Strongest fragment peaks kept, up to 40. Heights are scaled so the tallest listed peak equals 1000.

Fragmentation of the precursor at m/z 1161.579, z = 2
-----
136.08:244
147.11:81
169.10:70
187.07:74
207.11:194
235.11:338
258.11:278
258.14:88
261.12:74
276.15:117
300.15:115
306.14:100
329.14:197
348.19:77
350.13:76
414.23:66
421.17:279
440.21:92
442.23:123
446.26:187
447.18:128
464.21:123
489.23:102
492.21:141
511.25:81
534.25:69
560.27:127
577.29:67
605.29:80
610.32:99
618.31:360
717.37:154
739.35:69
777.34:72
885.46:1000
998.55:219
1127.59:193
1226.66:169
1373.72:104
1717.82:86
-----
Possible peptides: {"YAADALGDATFVELPEVGD[+14.0157]AVGK": "low, 45%", "YAADALGDATFVELPE[+14.0157]VGDAVGK": "low, 40%", "none of these": "very low, 15%"}
Source protein: Glycine cleavage system H protein (DASC09_027550, A0AAV5QLM2)
Measured neutral mass: 2321.143 Da
Annotated peaks, taking the likeliest candidate: 885.46 is y9, 235.11 is b2, 421.17 is b4, 258.11 is int(AAD), 136.08 is imm. Y, 998.55 is y10, 329.14 is int(AADA), 207.11 is a2, 1127.59 is y11, 1226.66 is y12, 492.21 is b5, 464.21 is a5, 1373.72 is y13, 306.14 is b3, 147.11 is y1, 605.29 is b6, 348.19 is int(TFV), 187.07 is int(AD), 777.34 is b8, 577.29 is a6

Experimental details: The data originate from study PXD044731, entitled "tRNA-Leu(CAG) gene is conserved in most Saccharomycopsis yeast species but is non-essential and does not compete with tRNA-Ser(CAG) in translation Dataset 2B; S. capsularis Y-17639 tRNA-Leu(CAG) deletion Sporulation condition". In terms of species, the sample is from Saccharomycopsis capsularis. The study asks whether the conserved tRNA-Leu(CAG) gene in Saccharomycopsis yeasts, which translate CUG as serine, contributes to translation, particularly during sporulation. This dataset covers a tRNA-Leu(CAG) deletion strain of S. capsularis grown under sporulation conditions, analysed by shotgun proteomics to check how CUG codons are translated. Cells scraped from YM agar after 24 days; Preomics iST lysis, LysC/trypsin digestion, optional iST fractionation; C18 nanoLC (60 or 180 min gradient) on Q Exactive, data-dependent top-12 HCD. Sample conditions: strain: NRRL Y-17639; genotype: tRNA-Leu(CAG) deletion; material: cells; treatment: sporulation condition; medium: YM agar; time: 24 days at 25 °C. Protein cleavage by trypsin. Mass spectrometer: Q Exactive. The software merged each recognised isotope cluster into one peak at charge 1.